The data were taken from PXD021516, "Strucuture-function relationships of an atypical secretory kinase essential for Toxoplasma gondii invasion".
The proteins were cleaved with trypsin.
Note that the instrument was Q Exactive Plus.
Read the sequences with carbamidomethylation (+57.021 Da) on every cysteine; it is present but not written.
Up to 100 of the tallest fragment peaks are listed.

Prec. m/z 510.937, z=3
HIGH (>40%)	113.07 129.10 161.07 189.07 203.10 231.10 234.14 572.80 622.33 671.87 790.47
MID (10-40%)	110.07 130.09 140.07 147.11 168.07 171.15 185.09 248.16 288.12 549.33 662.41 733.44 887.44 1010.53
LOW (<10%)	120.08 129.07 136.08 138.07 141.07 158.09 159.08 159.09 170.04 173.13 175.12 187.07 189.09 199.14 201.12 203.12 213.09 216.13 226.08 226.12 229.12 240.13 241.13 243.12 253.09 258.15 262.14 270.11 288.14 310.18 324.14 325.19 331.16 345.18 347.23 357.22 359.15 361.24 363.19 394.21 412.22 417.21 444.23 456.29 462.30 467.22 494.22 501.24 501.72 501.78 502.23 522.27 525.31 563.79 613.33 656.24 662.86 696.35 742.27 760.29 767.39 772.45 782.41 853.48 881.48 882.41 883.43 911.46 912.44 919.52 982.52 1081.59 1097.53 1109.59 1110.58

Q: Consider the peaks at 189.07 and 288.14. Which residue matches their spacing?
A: Difference 99.07, in line with valine (V) (residue mass 99.07).

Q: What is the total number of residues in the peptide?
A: Residues: 15.

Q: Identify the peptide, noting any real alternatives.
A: GMVVTRPPSGSVESK
ID confidence: near certain
Also possible: n/a

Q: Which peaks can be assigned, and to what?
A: 129.10 = y1-H2O, 130.09 = y1-NH3, 147.11 = y1, 161.07 = a2, 189.07 = b2, 216.13 = y2-H2O, 234.14 = y2, 288.14 = b3, 331.16 = int(SGSV), 345.18 = y3-H2O, 357.22 = int(VTR), 363.19 = y3, 444.23 = y9²⁺, 456.29 = int(VVTR), 522.27 = y10²⁺, 563.79 = y11-H2O²⁺, 572.80 = y11²⁺, 613.33 = y12-H2O²⁺, 622.33 = y12²⁺, 662.86 = y13-H2O²⁺, 671.87 = y13²⁺, 887.44 = y9, 982.52 = b10